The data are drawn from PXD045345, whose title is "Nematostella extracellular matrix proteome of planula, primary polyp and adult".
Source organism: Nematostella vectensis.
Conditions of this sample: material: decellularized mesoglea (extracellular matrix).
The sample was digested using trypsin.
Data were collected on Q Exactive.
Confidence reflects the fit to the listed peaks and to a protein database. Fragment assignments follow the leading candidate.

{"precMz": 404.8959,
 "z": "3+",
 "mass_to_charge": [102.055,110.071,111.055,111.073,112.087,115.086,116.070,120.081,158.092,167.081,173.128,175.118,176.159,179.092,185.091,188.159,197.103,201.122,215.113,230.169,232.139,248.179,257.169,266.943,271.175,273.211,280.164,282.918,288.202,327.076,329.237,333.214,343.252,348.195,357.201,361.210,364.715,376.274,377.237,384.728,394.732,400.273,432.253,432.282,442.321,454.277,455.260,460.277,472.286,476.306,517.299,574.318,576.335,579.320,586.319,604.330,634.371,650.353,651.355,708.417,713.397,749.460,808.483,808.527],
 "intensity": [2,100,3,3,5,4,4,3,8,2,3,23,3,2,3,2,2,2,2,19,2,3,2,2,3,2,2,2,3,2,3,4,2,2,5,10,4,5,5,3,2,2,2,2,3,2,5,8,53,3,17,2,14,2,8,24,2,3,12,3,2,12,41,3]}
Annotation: imm. H at 110.071 | y4 at 472.286 | b4 at 604.330 | y1 at 175.118 | cleaved tag at 230.169 | b3 at 517.299 | a4 at 576.335 | b1 at 361.210 | y1-NH3 at 158.092 | b2 at 460.277 | b4-H2O at 586.319 | y4-NH3 at 455.260 | imm. R-NH3 at 112.087 | a1 at 333.214 | y2 at 288.202 | internal-PS at 185.091 | y2-NH3 at 271.175 | imm. H+i at 111.073 | internal-SL-CO at 173.128 | y4-H2O at 454.277 | a2 at 432.282 | internal-SL at 201.122 | internal-PS-H2O at 167.081
Peptide: [+229.1629]-MVGSHPSLR
Confidence: 0.99
Molecular formula: C49[13C]4H90N15[15N]O14S; Mass error: +0.9 ppm; Backbone bonds with an ion: 7 of 8; Cleavage: one end was not made by the enzyme; Order not fixed by the main ion series: P6-S7